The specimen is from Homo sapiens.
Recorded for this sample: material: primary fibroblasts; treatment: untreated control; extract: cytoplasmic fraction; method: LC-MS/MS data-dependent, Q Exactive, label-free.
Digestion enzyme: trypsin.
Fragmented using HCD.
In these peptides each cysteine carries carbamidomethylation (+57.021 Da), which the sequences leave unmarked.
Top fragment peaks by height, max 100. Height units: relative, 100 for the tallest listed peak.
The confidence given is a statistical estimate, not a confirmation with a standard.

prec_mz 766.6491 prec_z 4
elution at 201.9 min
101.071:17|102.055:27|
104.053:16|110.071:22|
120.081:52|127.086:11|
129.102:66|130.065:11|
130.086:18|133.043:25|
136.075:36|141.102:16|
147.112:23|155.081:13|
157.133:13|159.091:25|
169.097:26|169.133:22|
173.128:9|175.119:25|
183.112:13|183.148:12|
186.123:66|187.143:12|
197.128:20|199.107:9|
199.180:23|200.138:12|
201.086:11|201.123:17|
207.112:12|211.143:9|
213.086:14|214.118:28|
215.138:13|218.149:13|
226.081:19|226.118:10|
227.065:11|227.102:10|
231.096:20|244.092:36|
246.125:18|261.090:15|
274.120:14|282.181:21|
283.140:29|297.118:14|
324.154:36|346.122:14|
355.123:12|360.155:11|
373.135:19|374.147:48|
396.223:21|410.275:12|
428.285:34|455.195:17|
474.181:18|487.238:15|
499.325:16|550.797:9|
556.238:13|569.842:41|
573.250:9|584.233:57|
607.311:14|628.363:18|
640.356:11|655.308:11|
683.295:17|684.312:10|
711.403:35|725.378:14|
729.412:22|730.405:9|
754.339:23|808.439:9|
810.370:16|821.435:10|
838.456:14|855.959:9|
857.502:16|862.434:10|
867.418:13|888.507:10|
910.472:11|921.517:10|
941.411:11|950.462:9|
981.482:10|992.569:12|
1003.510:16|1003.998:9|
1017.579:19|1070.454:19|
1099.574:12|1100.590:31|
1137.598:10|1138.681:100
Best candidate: NVCLPPEMEVALTEDQVPALKTEAPLAK (very strong, 99%)
Modifications: only the fixed ones
Molecular formula: C134H223N33O44S2
Theoretical neutral mass: 3062.5668 Da
Precursor mass error: +0.2 ppm
Intensity explained: 50%
Source protein: Microtubule-associated protein 4 (MAP4, P27816)
Position in protein: 533-560
Measured neutral mass: 3062.567 Da
Fragment ions:
  147.112 y1
  218.149 y2
  428.285 y4
  499.325 y5
  628.363 y6
  729.412 y7
  857.502 y8
  1138.681 y11
  569.842 y11^2+
  855.959 y16^2+
  214.118 b2
  374.147 b3
  487.238 b4
  810.370 b7
  941.411 b8
  1070.454 b9
  129.102 y1-H2O
  130.086 y1-NH3
  200.138 y2-H2O
  201.123 y2-NH3
  410.275 y4-H2O
  711.403 y7-H2O
  186.123 a2
  282.181 PAL internal
  324.154 PPE internal
  346.122 TED internal
  355.123 EDQ-H2O internal
  360.155 MEV internal
  373.135 EDQ internal
  396.223 QVPA internal
  455.195 PPEM internal
  474.181 TEDQ internal
  584.233 PPEME internal
  101.071 Imm-Q
  102.055 Imm-E
  104.053 Imm-M
  133.043 Imm-C(cam)